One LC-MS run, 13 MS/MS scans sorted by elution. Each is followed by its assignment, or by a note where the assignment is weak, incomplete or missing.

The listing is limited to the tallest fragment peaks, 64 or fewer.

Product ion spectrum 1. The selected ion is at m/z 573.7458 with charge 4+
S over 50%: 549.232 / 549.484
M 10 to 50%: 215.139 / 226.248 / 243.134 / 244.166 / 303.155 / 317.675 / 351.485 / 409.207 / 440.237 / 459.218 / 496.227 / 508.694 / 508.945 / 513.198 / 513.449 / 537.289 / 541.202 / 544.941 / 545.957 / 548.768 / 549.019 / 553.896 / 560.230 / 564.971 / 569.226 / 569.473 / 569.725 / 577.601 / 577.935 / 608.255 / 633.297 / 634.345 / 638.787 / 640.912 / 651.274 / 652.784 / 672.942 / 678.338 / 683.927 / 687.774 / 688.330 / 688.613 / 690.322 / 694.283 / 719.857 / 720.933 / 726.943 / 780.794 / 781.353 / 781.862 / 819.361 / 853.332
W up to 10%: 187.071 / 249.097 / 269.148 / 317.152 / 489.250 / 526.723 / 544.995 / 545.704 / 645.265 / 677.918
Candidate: FKGGGGEGEVS(ph)DDHHQTQQAK (tentative, 60%); alternatively FKGGGGEGEVSDDHHQT(ph)QQAK (speculative, 25%)
The doubt is over which residue is modified.
Annotation for the first candidate: 317.152 -> b7++, 489.250 -> y8++, 553.896 -> y14+++, 633.297 -> b7, 638.787 -> y11-H3PO4++, 672.942 -> y19+++, 687.774 -> y11++, 690.322 -> b8, 781.353 -> y14-H3PO4++, 781.862 -> y14-H3PO4++ iso1, 819.361 -> b9

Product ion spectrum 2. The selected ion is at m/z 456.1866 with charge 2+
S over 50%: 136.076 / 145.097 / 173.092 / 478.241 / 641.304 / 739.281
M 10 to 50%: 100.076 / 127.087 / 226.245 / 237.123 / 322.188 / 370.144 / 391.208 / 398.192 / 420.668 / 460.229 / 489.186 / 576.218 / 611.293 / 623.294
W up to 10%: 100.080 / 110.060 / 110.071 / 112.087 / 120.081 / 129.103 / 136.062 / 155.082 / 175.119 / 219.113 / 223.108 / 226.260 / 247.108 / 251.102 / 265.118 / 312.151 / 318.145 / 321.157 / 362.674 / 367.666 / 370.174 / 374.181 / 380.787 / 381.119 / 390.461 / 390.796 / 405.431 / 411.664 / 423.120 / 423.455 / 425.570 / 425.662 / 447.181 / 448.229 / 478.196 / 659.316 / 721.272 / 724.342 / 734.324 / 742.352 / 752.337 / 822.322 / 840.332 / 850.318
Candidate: ATYSS(ph)FR (firm, 99%)
Annotation: 112.087 -> R-NH3 immonium, 120.081 -> F immonium, 136.076 -> Y immonium, 145.097 -> a2, 155.082 -> b2-H2O, 173.092 -> b2, 175.119 -> y1, 223.108 -> YS-CO internal, 237.123 -> TY-CO internal, 247.108 -> TY-H2O internal, 251.102 -> YS internal, 265.118 -> TY internal, 318.145 -> b3-H2O, 321.157 -> y5-H3PO4++, 322.188 -> y2, 370.144 -> y5++, 391.208 -> y3-H3PO4, 411.664 -> y6-H2O++, 420.668 -> y6++, 447.181 -> p-H2O++, 478.241 -> y4-H3PO4, 489.186 -> y3, 576.218 -> y4, 641.304 -> y5-H3PO4, 721.272 -> y5-H2O, 739.281 -> y5, 742.352 -> y6-H3PO4, 822.322 -> y6-H2O, 840.332 -> y6

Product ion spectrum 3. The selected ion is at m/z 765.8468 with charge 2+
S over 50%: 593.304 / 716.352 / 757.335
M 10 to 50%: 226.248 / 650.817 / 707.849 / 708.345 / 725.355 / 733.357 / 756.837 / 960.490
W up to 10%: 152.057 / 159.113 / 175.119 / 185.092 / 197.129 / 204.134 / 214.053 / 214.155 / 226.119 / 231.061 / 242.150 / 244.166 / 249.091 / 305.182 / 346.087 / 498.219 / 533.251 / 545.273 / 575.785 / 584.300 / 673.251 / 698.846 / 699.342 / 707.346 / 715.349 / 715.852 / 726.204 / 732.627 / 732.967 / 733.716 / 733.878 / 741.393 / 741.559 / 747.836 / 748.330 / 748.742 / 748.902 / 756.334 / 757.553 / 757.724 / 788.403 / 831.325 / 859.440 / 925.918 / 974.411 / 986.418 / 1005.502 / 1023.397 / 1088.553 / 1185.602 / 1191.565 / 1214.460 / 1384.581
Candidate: QLDASGKPDS(ph)FTGK (good, 85%); alternatively something else (speculative, 15%)
Species: Arabidopsis thaliana
Annotation: 204.134 -> y2, 214.155 -> a2, 242.150 -> b2, 305.182 -> y3, 498.219 -> b5-NH3, 733.357 -> y7-H3PO4, 756.837 -> p-H2O++, 757.335 -> p-NH3++, 831.325 -> y7, 1005.502 -> y10-H3PO4, 1191.565 -> y12-H3PO4, 1384.581 -> b13

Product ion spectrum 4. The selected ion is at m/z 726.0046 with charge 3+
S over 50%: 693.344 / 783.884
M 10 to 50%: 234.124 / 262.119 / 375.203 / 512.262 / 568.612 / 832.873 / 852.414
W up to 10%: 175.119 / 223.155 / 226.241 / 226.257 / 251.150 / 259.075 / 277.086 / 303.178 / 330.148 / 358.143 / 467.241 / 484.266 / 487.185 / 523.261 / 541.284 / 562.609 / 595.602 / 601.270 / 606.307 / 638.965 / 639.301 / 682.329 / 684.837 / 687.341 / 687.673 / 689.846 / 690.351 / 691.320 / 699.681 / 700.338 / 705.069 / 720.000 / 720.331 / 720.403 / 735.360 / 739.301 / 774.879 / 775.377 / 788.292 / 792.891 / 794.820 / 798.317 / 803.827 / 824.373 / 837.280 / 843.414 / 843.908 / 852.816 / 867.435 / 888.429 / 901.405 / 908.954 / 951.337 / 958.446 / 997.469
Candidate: NFLHPTSQRPAEPSSGS(ph)QR (tentative, 40%); alternatively NFLHPTSQRPAEPSS(ph)GSQR (speculative, 30%); alternatively NFLHPTSQRPAEPS(ph)SGSQR (speculative, 25%)
The doubt is over which residue is modified.
Annotation for the first candidate: 175.119 -> y1, 223.155 -> LH-CO internal, 234.124 -> a2, 251.150 -> LH internal, 262.119 -> b2, 303.178 -> y2, 375.203 -> b3, 484.266 -> a4, 512.262 -> b4, 541.284 -> b9++, 601.270 -> y16+++, 638.965 -> y17+++, 639.301 -> y17+++ iso1, 684.837 -> y13-H3PO4++, 689.846 -> b12++, 690.351 -> b12++ iso1, 693.344 -> p-H3PO4+++, 700.338 -> y7-H3PO4, 720.000 -> p-H2O+++, 720.331 -> p-NH3+++, 735.360 -> y14-H3PO4++, 783.884 -> y15-H3PO4++, 798.317 -> y7, 832.873 -> y15++, 852.414 -> y16-H3PO4++, 888.429 -> b17-H3PO4++, 901.405 -> y16++, 908.954 -> y17-H3PO4++, 997.469 -> y10-H3PO4

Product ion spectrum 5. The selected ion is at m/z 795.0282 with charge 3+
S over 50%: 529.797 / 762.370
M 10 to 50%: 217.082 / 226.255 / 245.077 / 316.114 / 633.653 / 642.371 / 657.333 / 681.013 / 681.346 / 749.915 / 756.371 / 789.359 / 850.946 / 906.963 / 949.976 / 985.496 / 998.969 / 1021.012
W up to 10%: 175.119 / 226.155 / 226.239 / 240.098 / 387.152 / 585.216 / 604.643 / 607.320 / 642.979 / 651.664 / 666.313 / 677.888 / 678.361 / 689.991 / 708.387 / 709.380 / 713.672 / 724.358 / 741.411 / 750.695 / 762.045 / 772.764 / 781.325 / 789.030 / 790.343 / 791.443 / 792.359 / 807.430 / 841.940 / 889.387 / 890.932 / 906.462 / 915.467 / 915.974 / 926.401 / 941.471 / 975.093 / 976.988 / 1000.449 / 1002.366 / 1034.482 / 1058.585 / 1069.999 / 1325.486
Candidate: DEAASES(ph)DGSAPKPPRPPQPNR (good, 95%)
Annotation: 175.119 -> y1, 217.082 -> a2, 226.155 -> PK internal, 245.077 -> b2, 316.114 -> b3, 387.152 -> b4, 529.797 -> y9++, 585.216 -> b6-H2O, 642.371 -> y11++, 677.888 -> y12++, 689.991 -> y19+++, 713.672 -> y20+++, 749.915 -> y14++, 762.370 -> p-H3PO4+++, 789.030 -> p-H2O+++, 789.359 -> p-NH3+++, 807.430 -> y15++, 841.940 -> y16-H3PO4++, 890.932 -> y16++, 906.462 -> y17-H3PO4++, 906.963 -> y17-H3PO4++ iso1, 926.401 -> b18-H2O++, 949.976 -> y18-H3PO4++, 985.496 -> y19-H3PO4++, 998.969 -> y18++, 1002.366 -> b11-H3PO4, 1021.012 -> y20-H3PO4++, 1034.482 -> y19++, 1058.585 -> y9, 1069.999 -> y20++, 1325.486 -> b13

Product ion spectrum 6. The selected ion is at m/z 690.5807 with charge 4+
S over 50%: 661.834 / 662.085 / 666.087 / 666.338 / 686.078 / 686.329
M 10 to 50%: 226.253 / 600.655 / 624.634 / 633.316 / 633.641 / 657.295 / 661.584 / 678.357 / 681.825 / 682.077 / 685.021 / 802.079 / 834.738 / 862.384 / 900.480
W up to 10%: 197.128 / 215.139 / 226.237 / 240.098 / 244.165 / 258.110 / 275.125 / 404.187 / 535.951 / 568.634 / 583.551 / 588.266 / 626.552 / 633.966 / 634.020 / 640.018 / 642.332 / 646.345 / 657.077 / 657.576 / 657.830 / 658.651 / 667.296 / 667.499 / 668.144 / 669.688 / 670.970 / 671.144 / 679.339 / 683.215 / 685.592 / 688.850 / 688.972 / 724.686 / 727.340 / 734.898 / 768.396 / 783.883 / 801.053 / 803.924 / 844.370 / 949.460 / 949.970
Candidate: EQTTQHHPPHISSLVVRPSGS(ph)NDR (speculative, 35%); alternatively EQTTQHHPPHISSLVVRPS(ph)GSNDR (speculative, 20%); alternatively EQTTQHHPPHISS(ph)LVVRPSGSNDR (speculative, 20%); alternatively EQTTQHHPPHIS(ph)SLVVRPSGSNDR (speculative, 15%)
The doubt is over which residue is modified.
Annotation for the first candidate: 240.098 -> b2-H2O, 258.110 -> b2, 404.187 -> y3, 588.266 -> b5, 633.316 -> y17+++, 666.087 -> p-H3PO4++++, 666.338 -> p-H3PO4++++ iso1, 678.357 -> y13-H3PO4++, 686.078 -> p-H2O++++, 686.329 -> p-NH3++++, 724.686 -> y19+++, 727.340 -> y13++, 734.898 -> y14-H3PO4++, 783.883 -> y14++, 801.053 -> y21+++, 834.738 -> y22+++, 844.370 -> b7-H2O, 862.384 -> b7, 900.480 -> y17-H3PO4++, 949.460 -> y17++, 949.970 -> y17++ iso1

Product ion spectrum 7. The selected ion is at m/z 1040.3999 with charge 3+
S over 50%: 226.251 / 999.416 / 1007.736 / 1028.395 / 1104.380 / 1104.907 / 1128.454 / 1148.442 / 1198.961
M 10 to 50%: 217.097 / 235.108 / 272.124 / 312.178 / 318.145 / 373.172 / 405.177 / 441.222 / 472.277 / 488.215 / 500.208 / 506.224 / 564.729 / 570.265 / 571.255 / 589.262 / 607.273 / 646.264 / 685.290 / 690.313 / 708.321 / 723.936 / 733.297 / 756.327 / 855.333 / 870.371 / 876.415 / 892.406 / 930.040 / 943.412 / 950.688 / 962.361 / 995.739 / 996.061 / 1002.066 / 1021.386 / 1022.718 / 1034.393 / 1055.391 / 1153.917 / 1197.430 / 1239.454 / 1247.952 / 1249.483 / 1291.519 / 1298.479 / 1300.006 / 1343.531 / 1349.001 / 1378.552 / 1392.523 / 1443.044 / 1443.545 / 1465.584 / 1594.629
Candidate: FSTSTTTSVS(ph)DSEDESSYEENADEEHR (tentative, 55%); alternatively FSTSTTTSVSDS(ph)EDESSYEENADEEHR (tentative, 45%)
The doubt is over which residue is modified.
Annotation for the first candidate: 217.097 -> b2-H2O, 235.108 -> b2, 312.178 -> y2, 318.145 -> b3-H2O, 405.177 -> b4-H2O, 441.222 -> y3, 500.208 -> y8++, 506.224 -> b5-H2O, 564.729 -> y9++, 570.265 -> y4, 607.273 -> b6-H2O, 646.264 -> y10++, 685.290 -> y5, 708.321 -> b7-H2O, 733.297 -> y12++, 756.327 -> y6, 855.333 -> y14++, 870.371 -> y7, 962.361 -> y25+++, 999.416 -> y8, 1007.736 -> p-H3PO4+++, 1034.393 -> p-H2O+++, 1055.391 -> y18-H3PO4++, 1104.380 -> y18++, 1128.454 -> y9, 1148.442 -> y20-H3PO4++, 1153.917 -> y19++, 1197.430 -> y20++, 1198.961 -> y21-H3PO4++, 1247.952 -> y21++, 1249.483 -> y22-H3PO4++, 1291.519 -> y10, 1298.479 -> y22++, 1300.006 -> y23-H3PO4++, 1343.531 -> y24-H3PO4++, 1349.001 -> y23++, 1378.552 -> y11, 1392.523 -> y24++, 1443.044 -> y25++, 1443.545 -> y25++ iso1, 1465.584 -> y12, 1594.629 -> y13

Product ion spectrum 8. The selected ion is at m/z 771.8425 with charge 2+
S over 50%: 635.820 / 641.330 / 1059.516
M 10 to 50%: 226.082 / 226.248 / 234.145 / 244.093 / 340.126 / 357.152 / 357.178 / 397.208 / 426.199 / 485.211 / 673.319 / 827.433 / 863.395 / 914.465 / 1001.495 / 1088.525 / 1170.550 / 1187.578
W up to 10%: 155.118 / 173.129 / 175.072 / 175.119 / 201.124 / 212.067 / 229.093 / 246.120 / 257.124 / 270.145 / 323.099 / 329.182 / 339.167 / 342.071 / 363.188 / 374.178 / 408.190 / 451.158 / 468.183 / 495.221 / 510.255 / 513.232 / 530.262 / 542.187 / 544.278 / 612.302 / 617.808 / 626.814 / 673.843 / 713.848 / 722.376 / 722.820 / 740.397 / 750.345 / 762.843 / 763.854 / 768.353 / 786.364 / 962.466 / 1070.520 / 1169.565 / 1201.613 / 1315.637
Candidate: SSS(ph)LSSSSVPFYSK (good, 90%); alternatively S(ph)SSLSSSSVPFYSK (speculative, 5%); alternatively SS(ph)SLSSSSVPFYSK (speculative, 5%)
The doubt is over which residue is modified.
Annotation for the first candidate: 173.129 -> LS-CO internal, 175.072 -> b2, 201.124 -> LS internal, 234.145 -> y2, 244.093 -> b3-H3PO4, 342.071 -> b3, 357.178 -> b4-H3PO4, 397.208 -> y3, 408.190 -> PFY internal, 542.187 -> b5, 544.278 -> y4, 635.820 -> y12-H3PO4++, 641.330 -> y5, 740.397 -> y6, 762.843 -> p-H2O++, 827.433 -> y7, 914.465 -> y8, 1001.495 -> y9, 1070.520 -> y10-H2O, 1088.525 -> y10, 1201.613 -> y11

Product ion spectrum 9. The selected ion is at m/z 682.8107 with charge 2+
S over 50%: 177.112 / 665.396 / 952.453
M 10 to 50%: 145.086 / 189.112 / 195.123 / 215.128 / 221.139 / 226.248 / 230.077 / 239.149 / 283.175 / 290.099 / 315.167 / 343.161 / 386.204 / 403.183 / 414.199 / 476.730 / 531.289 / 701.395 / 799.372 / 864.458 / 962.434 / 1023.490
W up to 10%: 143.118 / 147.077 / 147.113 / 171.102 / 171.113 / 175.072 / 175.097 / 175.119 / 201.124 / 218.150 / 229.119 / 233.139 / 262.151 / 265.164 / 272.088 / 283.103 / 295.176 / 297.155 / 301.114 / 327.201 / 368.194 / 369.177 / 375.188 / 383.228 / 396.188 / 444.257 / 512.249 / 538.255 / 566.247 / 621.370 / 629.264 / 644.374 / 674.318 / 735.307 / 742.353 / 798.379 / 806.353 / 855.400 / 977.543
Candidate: SSDLYGLSLS(ph)SR (fair, 75%); alternatively SSDLYGLS(ph)LSSR (speculative, 15%); alternatively SSDLYGLSLSS(ph)R (speculative, 10%)
The doubt is over which residue is modified.
Species: Arabidopsis thaliana
Annotation for the first candidate: 147.077 -> a2, 175.072 -> b2, 175.119 -> y1, 262.151 -> y2, 272.088 -> b3-H2O, 290.099 -> b3, 375.188 -> a4, 403.183 -> b4, 444.257 -> y4-H3PO4, 531.289 -> y5-H3PO4, 538.255 -> a5, 566.247 -> b5, 629.264 -> y5, 644.374 -> y6-H3PO4, 701.395 -> y7-H3PO4, 742.353 -> y6, 799.372 -> y7, 864.458 -> y8-H3PO4, 962.434 -> y8, 977.543 -> y9-H3PO4

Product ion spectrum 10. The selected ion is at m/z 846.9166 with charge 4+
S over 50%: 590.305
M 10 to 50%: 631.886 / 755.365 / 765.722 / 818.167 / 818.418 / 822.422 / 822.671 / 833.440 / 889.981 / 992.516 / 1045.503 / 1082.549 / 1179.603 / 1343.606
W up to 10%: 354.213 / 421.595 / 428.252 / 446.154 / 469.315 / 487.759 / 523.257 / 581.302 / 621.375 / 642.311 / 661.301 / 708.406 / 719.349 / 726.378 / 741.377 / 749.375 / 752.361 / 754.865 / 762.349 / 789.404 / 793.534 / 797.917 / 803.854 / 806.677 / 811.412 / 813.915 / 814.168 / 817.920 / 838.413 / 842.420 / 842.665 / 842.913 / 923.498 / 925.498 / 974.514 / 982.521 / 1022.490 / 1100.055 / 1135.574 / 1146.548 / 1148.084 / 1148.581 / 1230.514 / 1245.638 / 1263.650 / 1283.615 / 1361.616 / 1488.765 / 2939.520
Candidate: KPQPGLSSQS(ph)PSM(ox)NALALVVHTPSVTGGGGSGNR (good, 85%); alternatively something else (speculative, 15%)
Annotation: 354.213 -> b3, 523.257 -> y12++, 621.375 -> b6, 642.311 -> y14++, 661.301 -> y8, 708.406 -> b7, 719.349 -> b14-H3PO4++, 741.377 -> y16++, 754.865 -> b15-H3PO4++, 755.365 -> b15-H3PO4++ iso1, 762.349 -> y9, 765.722 -> y24+++, 789.404 -> y17-NH3++, 797.917 -> y17++, 803.854 -> b15++, 811.412 -> b16-H3PO4++, 822.422 -> p-H3PO4++++, 822.671 -> p-H3PO4++++ iso1, 833.440 -> y18++, 842.420 -> p-H2O++++, 842.665 -> p-NH3++++, 842.913 -> p-NH3++++ iso1, 889.981 -> y19++, 923.498 -> b9, 925.498 -> y20++, 982.521 -> y21++, 992.516 -> b10-H3PO4, 1045.503 -> y12, 1146.548 -> y13, 1148.084 -> y24++, 1148.581 -> y24++ iso1, 1283.615 -> y14

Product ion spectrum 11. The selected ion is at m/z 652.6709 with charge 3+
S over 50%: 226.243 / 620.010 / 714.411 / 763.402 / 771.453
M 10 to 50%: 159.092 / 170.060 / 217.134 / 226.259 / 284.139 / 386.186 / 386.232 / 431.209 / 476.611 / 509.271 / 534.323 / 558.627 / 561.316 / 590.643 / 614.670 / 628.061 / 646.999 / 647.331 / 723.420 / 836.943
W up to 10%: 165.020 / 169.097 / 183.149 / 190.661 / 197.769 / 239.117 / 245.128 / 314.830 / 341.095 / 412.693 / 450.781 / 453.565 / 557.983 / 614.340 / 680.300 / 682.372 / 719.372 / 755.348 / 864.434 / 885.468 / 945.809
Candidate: WPFPPPS(ph)PAKPIMAALR (good, 90%)
Annotation: 159.092 -> W immonium, 169.097 -> PA internal, 217.134 -> PF-CO internal, 245.128 -> PF internal, 284.139 -> b2, 386.232 -> y7++, 431.209 -> b3, 509.271 -> y14+++, 534.323 -> y10++, 561.316 -> y5, 590.643 -> y16+++, 620.010 -> p-H3PO4+++, 646.999 -> p-NH3+++, 714.411 -> y14-H3PO4++, 755.348 -> b13-NH3++, 763.402 -> y14++, 771.453 -> y7, 836.943 -> y15++, 885.468 -> y16++

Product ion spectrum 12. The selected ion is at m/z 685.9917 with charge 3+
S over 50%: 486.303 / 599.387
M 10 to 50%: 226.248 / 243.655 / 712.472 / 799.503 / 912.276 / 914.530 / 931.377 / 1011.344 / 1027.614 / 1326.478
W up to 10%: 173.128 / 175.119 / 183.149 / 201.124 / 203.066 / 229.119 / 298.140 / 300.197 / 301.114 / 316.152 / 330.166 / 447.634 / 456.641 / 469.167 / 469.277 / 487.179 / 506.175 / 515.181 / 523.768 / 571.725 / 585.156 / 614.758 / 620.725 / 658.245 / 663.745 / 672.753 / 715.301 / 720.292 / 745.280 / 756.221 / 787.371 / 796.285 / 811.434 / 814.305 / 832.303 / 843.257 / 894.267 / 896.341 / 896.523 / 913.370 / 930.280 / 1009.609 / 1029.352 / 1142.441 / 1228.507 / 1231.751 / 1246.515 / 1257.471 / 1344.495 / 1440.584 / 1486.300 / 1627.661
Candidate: S(ph)SGSGEGNSSVLDSIIPLTR (speculative, 35%); alternatively SSGS(ph)GEGNSSVLDSIIPLTR (speculative, 30%); alternatively SS(ph)GSGEGNSSVLDSIIPLTR (speculative, 30%)
The doubt is over which residue is modified.
Annotation for the first candidate: 173.128 -> SI-CO internal, 175.119 -> y1, 201.124 -> SI internal, 203.066 -> DS internal, 229.119 -> LD internal, 243.655 -> y4++, 298.140 -> LDS-H2O internal, 300.197 -> y5++, 301.114 -> b4-H3PO4, 316.152 -> LDS internal, 469.277 -> y4-NH3, 486.303 -> y4, 487.179 -> b6-H3PO4, 585.156 -> b6, 599.387 -> y5, 658.245 -> b8-H3PO4, 712.472 -> y6, 745.280 -> b9-H3PO4, 756.221 -> b8, 799.503 -> y7, 832.303 -> b10-H3PO4, 843.257 -> b9, 896.523 -> y8-H2O, 912.276 -> b10-H2O, 914.530 -> y8, 930.280 -> b10, 931.377 -> b11-H3PO4, 1009.609 -> y9-H2O, 1011.344 -> b11-H2O, 1027.614 -> y9, 1029.352 -> b11, 1142.441 -> b12, 1246.515 -> b14-H3PO4, 1257.471 -> b13, 1326.478 -> b14-H2O, 1344.495 -> b14

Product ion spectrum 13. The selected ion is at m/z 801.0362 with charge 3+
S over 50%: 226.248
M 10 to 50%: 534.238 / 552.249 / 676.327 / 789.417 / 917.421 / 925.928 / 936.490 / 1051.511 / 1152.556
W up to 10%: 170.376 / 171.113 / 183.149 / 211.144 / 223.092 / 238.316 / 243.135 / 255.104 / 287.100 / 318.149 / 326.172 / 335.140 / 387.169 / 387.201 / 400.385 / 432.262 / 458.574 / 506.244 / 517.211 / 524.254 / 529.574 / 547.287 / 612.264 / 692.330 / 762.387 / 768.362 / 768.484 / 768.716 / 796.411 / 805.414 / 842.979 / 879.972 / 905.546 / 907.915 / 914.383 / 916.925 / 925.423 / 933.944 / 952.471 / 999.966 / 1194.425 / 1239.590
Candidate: GLM(ox)SFPLDGNNSTDFIEDWVK (firm, 99%)
Annotation: 171.113 -> b2, 287.100 -> DGN internal, 318.149 -> b3, 326.172 -> PLD internal, 387.169 -> b4-H2O, 432.262 -> y3, 524.254 -> a5, 534.238 -> b5-H2O, 547.287 -> y4, 552.249 -> b5, 676.327 -> y5, 762.387 -> b7, 789.417 -> y6, 916.925 -> y16-NH3++, 917.421 -> y16-NH3++ iso1, 936.490 -> y7, 1051.511 -> y8, 1152.556 -> y9, 1239.590 -> y10

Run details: Sample: Arabidopsis thaliana. The proteins underwent trypsin digestion. Instrument: Q Exactive (fragmentation by HCD).